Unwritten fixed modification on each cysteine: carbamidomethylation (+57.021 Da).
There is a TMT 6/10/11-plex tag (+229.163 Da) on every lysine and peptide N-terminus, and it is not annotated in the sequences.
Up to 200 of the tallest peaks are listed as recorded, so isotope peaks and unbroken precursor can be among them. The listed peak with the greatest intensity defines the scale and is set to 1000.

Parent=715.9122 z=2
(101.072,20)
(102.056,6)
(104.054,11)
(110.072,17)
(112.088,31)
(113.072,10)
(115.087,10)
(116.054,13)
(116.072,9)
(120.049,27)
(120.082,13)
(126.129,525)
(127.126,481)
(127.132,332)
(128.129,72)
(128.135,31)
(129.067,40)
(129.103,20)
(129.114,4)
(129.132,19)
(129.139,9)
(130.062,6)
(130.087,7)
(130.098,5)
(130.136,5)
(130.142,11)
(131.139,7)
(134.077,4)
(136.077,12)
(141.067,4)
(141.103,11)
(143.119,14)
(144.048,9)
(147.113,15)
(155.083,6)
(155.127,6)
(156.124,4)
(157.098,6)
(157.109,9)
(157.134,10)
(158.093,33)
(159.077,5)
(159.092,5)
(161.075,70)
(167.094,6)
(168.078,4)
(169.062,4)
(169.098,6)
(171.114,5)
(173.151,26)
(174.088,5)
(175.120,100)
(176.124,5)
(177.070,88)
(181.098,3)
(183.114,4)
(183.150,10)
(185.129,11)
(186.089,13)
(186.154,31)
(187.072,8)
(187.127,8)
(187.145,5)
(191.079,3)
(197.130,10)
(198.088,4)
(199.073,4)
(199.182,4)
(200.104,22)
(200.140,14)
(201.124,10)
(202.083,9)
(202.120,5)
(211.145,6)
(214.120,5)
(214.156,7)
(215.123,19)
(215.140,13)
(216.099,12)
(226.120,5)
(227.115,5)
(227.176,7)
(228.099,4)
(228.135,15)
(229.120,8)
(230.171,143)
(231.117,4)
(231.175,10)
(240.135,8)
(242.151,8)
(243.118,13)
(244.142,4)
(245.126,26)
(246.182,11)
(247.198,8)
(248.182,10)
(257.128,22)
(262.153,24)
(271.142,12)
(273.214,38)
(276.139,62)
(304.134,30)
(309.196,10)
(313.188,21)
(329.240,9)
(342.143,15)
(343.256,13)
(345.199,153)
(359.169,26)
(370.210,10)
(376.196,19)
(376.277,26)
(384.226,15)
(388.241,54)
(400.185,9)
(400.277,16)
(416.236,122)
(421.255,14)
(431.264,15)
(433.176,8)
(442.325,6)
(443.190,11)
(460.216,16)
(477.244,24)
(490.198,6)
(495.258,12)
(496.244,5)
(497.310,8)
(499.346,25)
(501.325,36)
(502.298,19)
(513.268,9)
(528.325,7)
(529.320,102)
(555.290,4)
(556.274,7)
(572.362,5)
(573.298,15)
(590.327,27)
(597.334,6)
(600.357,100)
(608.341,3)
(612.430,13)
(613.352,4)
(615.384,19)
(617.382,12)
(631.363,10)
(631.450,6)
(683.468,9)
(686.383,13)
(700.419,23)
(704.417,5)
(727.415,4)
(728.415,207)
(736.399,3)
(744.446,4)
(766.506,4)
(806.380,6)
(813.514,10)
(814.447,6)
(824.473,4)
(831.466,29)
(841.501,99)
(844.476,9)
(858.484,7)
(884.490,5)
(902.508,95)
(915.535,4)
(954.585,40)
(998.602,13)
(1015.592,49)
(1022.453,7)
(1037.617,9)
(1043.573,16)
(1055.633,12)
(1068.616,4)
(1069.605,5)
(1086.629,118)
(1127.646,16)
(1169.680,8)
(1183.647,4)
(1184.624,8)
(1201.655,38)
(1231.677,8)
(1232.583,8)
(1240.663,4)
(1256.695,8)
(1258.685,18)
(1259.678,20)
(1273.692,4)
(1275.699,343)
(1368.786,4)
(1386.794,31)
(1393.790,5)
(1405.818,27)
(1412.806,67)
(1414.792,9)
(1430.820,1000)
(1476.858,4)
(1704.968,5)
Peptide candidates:
* DAIAQILTNSR: 0.99
Modifications: only the fixed ones; Chemical formula: C58[13C]4H108N17[15N]O20; Monoisotopic mass: 1429.8092 Da; Precursor mass error: +0.5 ppm; Intensity explained: 68%; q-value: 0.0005; Protein match: Fumarate hydratase class I (fumA, Q0K8Q6); Protein positions: 46-56; Protein's organism: Cupriavidus necator; Precursor neutral mass: 1429.810 Da
Interpreted peaks:
1430.82  parent
126.13  reporter ion
127.13  reporter ion
127.13  reporter ion
728.42  b5
345.20  b1
230.17  cleaved tag
416.24  b2
1086.63  y10
529.32  b3
175.12  y1
600.36  b4
841.50  b6
902.51  y8
128.13  reporter ion
388.24  a2
1015.59  y9
954.59  b7
501.33  a3
158.09  y1-NH3
128.14  reporter ion
112.09  Imm-R-NH3
831.47  y7
590.33  y5
359.17  y3-NH3
245.13  y2-NH3
477.24  y4
262.15  y2
700.42  a5
313.19  internal IAQ
101.07  Imm-Q
129.13  reporter ion
376.20  y3
460.22  y4-NH3
384.23  internal AIAQ
573.30  y5-NH3
686.38  y6-NH3
1055.63  b8
130.14  reporter ion
231.18  cleaved tag iso1
1037.62  b8-H2O
157.11  y1-H2O
129.14  reporter ion
1169.68  b9
131.14  reporter ion
814.45  y7-NH3
130.14  reporter ion
572.36  a4
176.12  y1 iso1
884.49  y8-H2O
1069.61  y10-NH3
244.14  y2-H2O
1068.62  y10-H2O
129.11  Imm-R
824.47  b6-NH3

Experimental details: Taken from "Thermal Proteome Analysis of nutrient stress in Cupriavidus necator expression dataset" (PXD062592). The sample was obtained from Cupriavidus necator H16. Sample conditions: strain: H16; material: cells. The proteins had been digested by trypsin. Mass spectrometer: Q Exactive. Peaks come from MaxQuant's processed lists, in which most multiply charged fragments are given as 1+.